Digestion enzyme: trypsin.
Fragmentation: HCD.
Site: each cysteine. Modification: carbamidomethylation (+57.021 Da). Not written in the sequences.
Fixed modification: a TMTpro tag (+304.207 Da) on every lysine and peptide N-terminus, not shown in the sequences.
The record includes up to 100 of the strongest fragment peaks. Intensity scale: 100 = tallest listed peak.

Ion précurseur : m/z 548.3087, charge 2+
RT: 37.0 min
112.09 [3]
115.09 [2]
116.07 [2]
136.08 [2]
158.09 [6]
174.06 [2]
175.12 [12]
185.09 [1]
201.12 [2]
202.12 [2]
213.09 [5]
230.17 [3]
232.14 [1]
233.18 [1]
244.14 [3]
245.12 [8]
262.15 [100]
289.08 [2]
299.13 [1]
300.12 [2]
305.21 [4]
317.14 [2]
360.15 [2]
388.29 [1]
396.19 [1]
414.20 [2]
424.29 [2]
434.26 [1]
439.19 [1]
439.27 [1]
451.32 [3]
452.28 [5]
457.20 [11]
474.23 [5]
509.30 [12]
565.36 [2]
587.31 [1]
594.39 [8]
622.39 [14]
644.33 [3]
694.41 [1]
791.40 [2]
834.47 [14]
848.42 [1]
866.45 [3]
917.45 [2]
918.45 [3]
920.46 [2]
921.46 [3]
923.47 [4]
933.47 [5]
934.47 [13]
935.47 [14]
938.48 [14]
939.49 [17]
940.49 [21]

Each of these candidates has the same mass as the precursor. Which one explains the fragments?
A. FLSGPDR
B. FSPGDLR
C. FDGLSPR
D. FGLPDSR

Choice D, FGLPDSR.

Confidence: firm, 99%
Peak identities: 262.15 -> y2, 622.39 -> b3, 834.47 -> b5, 175.12 -> y1, 509.30 -> b2, 457.20 -> y4-NH3, 594.39 -> a3, 245.12 -> y2-NH3, 158.09 -> y1-NH3, 452.28 -> b1, 474.23 -> y4, 213.09 -> int(PD), 305.21 -> tag ion, 644.33 -> y6, 244.14 -> y2-H2O, 112.09 -> Imm-R-NH3, 424.29 -> a1, 300.12 -> int(PDS), 360.15 -> y3-NH3, 587.31 -> y5, 185.09 -> int(PD-CO)